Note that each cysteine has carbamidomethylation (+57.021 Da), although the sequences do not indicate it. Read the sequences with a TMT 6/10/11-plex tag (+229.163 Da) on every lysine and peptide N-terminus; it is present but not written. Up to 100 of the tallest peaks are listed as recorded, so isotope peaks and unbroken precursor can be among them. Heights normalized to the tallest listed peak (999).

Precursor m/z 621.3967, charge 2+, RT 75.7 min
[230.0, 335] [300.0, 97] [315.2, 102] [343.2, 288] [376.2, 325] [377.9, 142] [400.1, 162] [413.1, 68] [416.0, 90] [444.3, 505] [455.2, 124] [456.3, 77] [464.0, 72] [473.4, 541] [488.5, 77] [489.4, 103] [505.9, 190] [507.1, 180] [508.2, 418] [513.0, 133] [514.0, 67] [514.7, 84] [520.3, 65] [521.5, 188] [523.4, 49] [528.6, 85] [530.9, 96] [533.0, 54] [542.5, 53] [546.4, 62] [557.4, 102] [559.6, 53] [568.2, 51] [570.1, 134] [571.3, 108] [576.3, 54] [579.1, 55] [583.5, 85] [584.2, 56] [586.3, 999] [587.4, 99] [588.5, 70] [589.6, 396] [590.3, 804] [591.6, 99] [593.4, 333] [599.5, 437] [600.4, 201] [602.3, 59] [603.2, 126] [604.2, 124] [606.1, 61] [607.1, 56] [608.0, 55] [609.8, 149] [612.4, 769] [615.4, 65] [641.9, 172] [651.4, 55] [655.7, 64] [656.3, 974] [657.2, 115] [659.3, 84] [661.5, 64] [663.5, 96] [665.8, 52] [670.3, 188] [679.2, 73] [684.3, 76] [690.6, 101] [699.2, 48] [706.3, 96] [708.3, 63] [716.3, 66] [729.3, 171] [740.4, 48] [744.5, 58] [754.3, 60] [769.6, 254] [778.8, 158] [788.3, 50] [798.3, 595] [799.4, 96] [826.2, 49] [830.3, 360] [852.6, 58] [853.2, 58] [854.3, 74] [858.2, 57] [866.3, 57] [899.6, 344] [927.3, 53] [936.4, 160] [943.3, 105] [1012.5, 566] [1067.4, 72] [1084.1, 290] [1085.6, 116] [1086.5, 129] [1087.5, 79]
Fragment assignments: y1+ +K = 376.2 | y2+ +P = 473.4 | y3+ +L = 586.3 | y5+ +PD = 798.3 | y6+ +T = 899.6 | b1+ +L = 343.2 | b2+ +T = 444.3 | b4+ +PD = 656.3 | y2-H2O+ = 455.2 | y4-NH3+ = 684.3 | b3-H2O+ = 523.4 | a1+ = 315.2 | precursor-H2O++ = 612.4 | y3+ 13C = 587.4 | b4+ 13C = 657.2 | y5+ 13C = 799.4
Peptide: LTPDLPK (good)
Elemental formula: C52[13C]8H102N10[15N]2O15
Monoisotopic mass: 1240.7797 Da
Error: -0.7 ppm
Bonds covered: 5 of 6
Neutral mass: 1240.779 Da
Termini: one end was not made by the enzyme

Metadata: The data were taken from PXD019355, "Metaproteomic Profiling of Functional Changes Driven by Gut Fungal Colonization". This one is from Mus musculus. Enzyme: trypsin. Spectra were recorded on Orbitrap Fusion Lumos using CID fragmentation. MS2 resolution: low (0.5 m/z tolerance).